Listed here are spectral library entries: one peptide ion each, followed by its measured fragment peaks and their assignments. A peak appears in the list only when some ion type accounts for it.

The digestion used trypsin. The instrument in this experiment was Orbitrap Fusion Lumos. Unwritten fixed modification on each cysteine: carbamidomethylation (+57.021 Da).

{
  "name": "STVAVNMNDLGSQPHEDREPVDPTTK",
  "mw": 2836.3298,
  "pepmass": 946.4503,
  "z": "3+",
  "peaks": [[116.07, 337, "y2-NH3++"], [129.10, 366, "y1-H2O"], [143.12, 644, "int. VA-CO"], [147.11, 337, "y1"], [161.09, 645, "a2"], [171.08, 955, "b2-H2O"], [171.11, 898, "int. VA"], [189.09, 1415, "b2"], [201.12, 482, "int. TV"], [214.12, 356, "int. VN"], [230.15, 559, "y2-H2O"], [246.09, 576, "int. NM"], [248.16, 1575, "y2"], [270.14, 5645, "b3-H2O"], [285.16, 459, "int. AVN"], [288.16, 2837, "b3"], [312.15, 317, "int. PVD"], [331.20, 508, "y3-H2O"], [341.18, 1300, "b4-H2O"], [349.21, 671, "y3"], [359.19, 4321, "b4"], [361.12, 535, "int. MND"], [428.25, 1499, "y4-H2O"], [440.25, 351, "b5-H2O"], [446.26, 10000, "y4"], [458.26, 494, "b5"], [475.16, 746, "int. NMND"], [561.29, 669, "y5"], [757.40, 670, "y7"], [944.45, 323, "y17-H2O++"], [1010.97, 425, "y18++"], [1042.55, 714, "y9"], [1059.49, 351, "y19-NH3++"], [1067.99, 496, "y19++"], [1157.56, 555, "y10"], [1190.55, 788, "y21++"], [1196.53, 336, "b22++"], [1520.73, 3706, "y13"], [1735.81, 522, "y15"], [1792.83, 1863, "y16"], [1905.92, 2200, "y17"], [2266.03, 968, "y20"], [2363.03, 999, "y21-NH3"], [2380.06, 1301, "y21"], [2479.14, 1343, "y22"], [2550.17, 966, "y23"]]
}
Reliability: 99%

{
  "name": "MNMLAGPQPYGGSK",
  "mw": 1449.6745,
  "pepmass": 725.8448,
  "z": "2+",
  "peaks": [[101.07, 227, "imm Q"], [104.05, 1726, "imm M"], [129.10, 170, "y1-H2O"], [147.11, 161, "y1"], [217.14, 753, "int. ML-CO"], [218.10, 743, "a2"], [226.12, 831, "int. PQ"], [229.06, 952, "b2-NH3"], [234.14, 214, "y2"], [245.13, 442, "int. ML"], [246.09, 9946, "b2"], [283.14, 310, "int. GPQ"], [291.17, 329, "y3"], [316.17, 268, "int. MLA"], [348.19, 1788, "y4"], [349.14, 224, "a3"], [354.18, 330, "int. AGPQ"], [359.12, 224, "b3-H2O"], [359.17, 990, "int. NML"], [360.10, 649, "b3-NH3"], [375.16, 271, "int. PYGG"], [377.13, 4629, "b3"], [430.21, 574, "int. NMLA"], [473.19, 181, "b4-NH3"], [486.23, 247, "int. PQPY"], [490.22, 303, "b4"], [511.25, 404, "y5"], [561.25, 195, "b5"], [590.29, 822, "y6-H2O"], [600.27, 282, "int. PQPYGG"], [608.30, 10000, "y6"], [718.35, 249, "y7-H2O"], [719.34, 856, "y7-NH3"], [833.41, 3528, "y8"], [872.42, 448, "y9-H2O"], [890.43, 7500, "y9"], [943.46, 407, "y10-H2O"], [961.47, 7261, "y10"], [1074.56, 2357, "y11"], [1205.59, 1024, "y12"]]
}
Reliability: 99%

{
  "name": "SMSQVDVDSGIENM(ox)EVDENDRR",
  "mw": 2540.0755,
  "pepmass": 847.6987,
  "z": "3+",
  "peaks": [[166.11, 500, "y2++"], [175.12, 2162, "y1"], [191.08, 6016, "a2"], [219.08, 3593, "b2"], [288.10, 669, "b3-H2O"], [306.11, 716, "b3"], [313.21, 682, "y2-H2O"], [315.16, 622, "int. SQV"], [331.22, 2831, "y2"], [416.16, 453, "b4-H2O"], [430.19, 672, "int. SQVD"], [434.17, 639, "b4"], [515.23, 618, "b5-H2O"], [533.24, 589, "b5"], [615.28, 1226, "y10-CH4SO++"], [647.28, 580, "y10++"], [671.32, 1177, "y5-H2O"], [689.33, 1829, "y5"], [787.33, 693, "y6-NH3"], [1045.97, 666, "y18-NH3++"], [1615.72, 10000, "y14-CH4SO"], [1679.73, 5579, "y14"], [1794.77, 3481, "y15"], [1829.83, 6723, "y16-CH4SO"], [1893.82, 3902, "y16"], [2008.85, 5870, "y17"], [2107.92, 4313, "y18"], [2259.01, 3085, "y20-CH4SO"], [2323.00, 1857, "y20"]]
}
Reliability: 99%